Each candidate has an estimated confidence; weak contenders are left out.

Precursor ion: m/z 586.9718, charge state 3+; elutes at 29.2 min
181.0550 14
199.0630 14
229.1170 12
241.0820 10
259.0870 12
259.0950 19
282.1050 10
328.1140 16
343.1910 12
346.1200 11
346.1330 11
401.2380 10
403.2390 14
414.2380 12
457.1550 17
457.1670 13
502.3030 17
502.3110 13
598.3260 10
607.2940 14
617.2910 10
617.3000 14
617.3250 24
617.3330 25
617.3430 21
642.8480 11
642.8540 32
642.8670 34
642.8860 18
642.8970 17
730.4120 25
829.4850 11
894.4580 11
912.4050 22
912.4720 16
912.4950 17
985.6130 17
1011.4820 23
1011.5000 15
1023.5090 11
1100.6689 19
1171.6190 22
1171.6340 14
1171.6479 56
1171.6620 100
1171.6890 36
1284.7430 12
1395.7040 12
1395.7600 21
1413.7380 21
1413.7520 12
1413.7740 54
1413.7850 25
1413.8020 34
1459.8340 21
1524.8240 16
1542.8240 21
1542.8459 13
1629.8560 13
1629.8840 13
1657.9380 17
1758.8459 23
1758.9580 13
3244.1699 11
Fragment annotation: [(403.24, "y3 +VER"), (502.30, "y4 +V"), (617.33, "y5 +D"), (730.41, "y6 +L"), (829.49, "y7 +V"), (1171.65, "y10 +ADR"), (1284.74, "y11 +L"), (642.87, "y11(2+)"), (1413.77, "y12 +E"), (1542.82, "y13 +E"), (1629.86, "y14 +S"), (346.12, "b3 +ESE"), (1395.76, "y12-18"), (1524.82, "y13-18"), (328.11, "b3-18"), (457.16, "b4-18"), (912.41, "b8-18"), (1011.48, "b9-18"), (346.13, "internal SEE")]
Suggested sequence: ESEELADRVLDVVER
Conf.: near certain
Calculated mass: 1757.8796 Da
Error: +8.0 ppm
Explained intensity: 34%
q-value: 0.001
Protein: Ectonucleoside triphosphate diphosphohydrolase 1 (ENTPD1, P49961)
Species: Homo sapiens
Measured neutral mass: 1757.894 Da

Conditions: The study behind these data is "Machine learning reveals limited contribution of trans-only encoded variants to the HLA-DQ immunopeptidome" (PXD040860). Species sampled: Homo sapiens. Digestion protocol: none (no protease). The experiment used TripleTOF 5600 as its mass spectrometer.